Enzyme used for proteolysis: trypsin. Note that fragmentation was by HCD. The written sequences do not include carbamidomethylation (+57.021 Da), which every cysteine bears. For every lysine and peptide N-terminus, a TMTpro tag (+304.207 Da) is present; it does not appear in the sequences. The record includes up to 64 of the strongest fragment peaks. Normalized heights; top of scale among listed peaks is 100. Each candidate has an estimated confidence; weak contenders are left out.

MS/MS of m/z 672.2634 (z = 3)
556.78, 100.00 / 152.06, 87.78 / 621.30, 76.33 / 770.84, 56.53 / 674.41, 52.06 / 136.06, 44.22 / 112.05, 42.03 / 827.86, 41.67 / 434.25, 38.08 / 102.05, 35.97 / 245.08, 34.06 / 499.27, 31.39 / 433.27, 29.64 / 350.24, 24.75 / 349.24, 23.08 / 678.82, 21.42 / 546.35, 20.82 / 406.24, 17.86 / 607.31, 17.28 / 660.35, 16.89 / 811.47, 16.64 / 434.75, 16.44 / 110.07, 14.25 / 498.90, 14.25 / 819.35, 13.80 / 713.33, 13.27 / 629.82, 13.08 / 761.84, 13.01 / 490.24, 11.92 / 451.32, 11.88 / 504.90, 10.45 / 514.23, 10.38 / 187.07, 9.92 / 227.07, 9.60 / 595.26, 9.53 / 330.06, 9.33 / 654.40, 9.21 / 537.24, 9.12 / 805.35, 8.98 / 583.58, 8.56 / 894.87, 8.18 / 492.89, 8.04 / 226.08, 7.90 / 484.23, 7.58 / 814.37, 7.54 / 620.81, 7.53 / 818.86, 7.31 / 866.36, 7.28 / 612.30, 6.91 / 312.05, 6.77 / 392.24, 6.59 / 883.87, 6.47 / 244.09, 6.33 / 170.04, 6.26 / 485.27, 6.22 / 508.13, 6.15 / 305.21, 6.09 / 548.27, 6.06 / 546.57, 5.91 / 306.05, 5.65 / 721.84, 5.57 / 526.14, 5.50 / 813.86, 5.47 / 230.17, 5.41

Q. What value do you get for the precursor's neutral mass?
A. The value is 2013.768 Da, the product of (m/z − 1.00728) and 3.

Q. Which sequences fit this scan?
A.
#1 QLQHGEDEDS[+79.9663]DNED: 99%

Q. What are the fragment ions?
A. 433.27 b(1) +Q, 546.35 b(2) +L, 674.41 b(3) +Q, 811.47 b(4) +H, 406.24 b(4)++, 434.75 b(5)++ +G, 499.27 b(6)++ +E, 556.78 b(7)++ +D, 621.30 b(8)++ +E, 678.82 b(9)++ +D, 245.08 y(2)-H2O, 548.27 b(7)-NH3++, 612.30 b(8)-H2O++, 713.33 b(10)-H3PO4++, 770.84 b(11)-H3PO4++, 827.86 b(12)-H3PO4++, 187.07 GE internal, 226.08 NE-H2O internal, 244.09 NE internal, 102.05 imm. E, 110.07 imm. H, 305.21 cleaved tag

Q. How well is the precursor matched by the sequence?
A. Computed m/z 672.2660, giving -3.9 ppm error.

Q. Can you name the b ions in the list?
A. b1, b2, b3, b4, b5, b6, b7, b8 and b9.